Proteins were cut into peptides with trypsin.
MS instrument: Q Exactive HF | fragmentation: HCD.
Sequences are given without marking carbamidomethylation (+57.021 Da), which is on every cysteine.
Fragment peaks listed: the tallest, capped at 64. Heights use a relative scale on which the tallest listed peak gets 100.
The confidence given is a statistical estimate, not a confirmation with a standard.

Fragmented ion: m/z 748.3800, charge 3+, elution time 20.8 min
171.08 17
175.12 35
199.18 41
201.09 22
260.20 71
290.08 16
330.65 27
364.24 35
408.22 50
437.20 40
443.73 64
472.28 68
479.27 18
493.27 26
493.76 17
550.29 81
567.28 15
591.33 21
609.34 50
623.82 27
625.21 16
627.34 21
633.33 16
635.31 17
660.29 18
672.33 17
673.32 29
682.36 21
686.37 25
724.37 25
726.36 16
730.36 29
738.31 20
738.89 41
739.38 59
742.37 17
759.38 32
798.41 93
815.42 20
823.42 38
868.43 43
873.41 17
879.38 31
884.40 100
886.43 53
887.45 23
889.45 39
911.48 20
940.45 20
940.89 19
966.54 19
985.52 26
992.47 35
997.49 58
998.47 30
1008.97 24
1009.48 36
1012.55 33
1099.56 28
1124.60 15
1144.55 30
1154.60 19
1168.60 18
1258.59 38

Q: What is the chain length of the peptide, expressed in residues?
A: 19 residues.

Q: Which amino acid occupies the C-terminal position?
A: Lysine (K).

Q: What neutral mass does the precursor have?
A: From (m/z − 1.00728) × 3 we get 2242.118 Da.

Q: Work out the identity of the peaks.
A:
* 260.20 = y2+ +IK
* 472.28 = y4+ +PD
* 609.34 = y5+ +H
* 724.37 = y6+ +D
* 884.40 = y7+ +C
* 997.49 = y8+ +I
* 1144.55 = y9+ +F
* 1258.59 = y10+ +N
* 940.45 = y16++
* 1008.97 = y17++ +H
* 364.24 = b3+ +IIH
* 686.37 = b6+ +GQH
* 815.42 = b7+ +E
* 408.22 = b7++
* 443.73 = b8++ +A
* 985.52 = b9+ +V
* 493.27 = b9++
* 1099.56 = b10+ +N
* 550.29 = b10++
* 623.82 = b11++ +F
* 886.43 = b15++
* 992.47 = b17++ +PD
* 591.33 = y5-H2O+
* 868.43 = b8-H2O+
* 199.18 = a2+
* 742.37 = precursor-H2O+++
* 201.09 = internal-EA
* 1009.48 = y17++ isotope

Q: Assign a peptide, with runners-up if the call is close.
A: IIHGQHEAVNFICDHPDIK - 99%

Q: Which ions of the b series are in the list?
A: b3, b6, b7, b8, b9, b10, b11, b15 and b17.